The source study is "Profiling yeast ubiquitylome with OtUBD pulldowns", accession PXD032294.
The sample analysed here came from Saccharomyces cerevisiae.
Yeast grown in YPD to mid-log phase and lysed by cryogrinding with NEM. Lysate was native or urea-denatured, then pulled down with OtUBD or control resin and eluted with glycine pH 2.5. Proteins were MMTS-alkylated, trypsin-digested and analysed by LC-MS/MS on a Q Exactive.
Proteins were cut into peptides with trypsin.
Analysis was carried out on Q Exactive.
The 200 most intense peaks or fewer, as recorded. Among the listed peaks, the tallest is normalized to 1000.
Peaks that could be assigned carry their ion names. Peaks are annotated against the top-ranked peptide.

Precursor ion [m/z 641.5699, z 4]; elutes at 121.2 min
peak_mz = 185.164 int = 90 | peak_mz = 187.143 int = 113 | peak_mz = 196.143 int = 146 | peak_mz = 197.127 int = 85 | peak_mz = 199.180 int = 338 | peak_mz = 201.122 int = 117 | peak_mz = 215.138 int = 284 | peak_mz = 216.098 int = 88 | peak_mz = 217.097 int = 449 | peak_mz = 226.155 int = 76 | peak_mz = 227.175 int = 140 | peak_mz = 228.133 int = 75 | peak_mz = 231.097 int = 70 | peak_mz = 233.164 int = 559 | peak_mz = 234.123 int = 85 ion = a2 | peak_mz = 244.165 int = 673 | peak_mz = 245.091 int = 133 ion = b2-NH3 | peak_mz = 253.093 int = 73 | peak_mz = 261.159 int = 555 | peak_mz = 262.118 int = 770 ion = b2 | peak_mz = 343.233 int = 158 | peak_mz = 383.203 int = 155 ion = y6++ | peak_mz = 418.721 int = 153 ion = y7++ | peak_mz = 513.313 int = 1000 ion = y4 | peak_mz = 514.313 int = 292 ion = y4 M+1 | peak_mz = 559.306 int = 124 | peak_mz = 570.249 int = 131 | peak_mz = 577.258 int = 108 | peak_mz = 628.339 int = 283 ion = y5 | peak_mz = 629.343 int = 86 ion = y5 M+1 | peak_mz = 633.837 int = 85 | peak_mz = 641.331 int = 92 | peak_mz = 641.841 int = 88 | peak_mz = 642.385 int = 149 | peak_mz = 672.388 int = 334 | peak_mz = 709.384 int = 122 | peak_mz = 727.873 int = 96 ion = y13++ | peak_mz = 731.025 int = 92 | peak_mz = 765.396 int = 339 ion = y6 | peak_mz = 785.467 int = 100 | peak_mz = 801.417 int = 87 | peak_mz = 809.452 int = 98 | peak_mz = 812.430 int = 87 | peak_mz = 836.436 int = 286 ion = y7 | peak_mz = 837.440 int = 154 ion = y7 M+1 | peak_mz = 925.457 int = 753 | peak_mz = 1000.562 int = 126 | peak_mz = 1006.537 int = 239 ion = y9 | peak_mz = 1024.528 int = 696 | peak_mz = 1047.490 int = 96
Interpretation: FNLTENDKFTM[Oxidation]LSGIAHDPIQR
Estimated confidence: 90%
Next best: -
Chemical formula: C112H175N31O36S | Monoisotopic mass: 2562.2537 Da | Precursor error: -1.2 ppm | Matched intensity: 35% | Protein: L-2-aminoadipate reductase (LYS2, P07702) | Organism: Saccharomyces cerevisiae | Residues the ladder does not order: F1-N2, L3-F9, T10-S13, G14-I15, P19-R22
Further peaks fit a co-eluting peptide: IINKPNELSQILTVDPK (3+, m/z 641.37): b2 227.175, y2 244.165, y5 559.306, y6 672.388, b7 809.452, y9 1000.562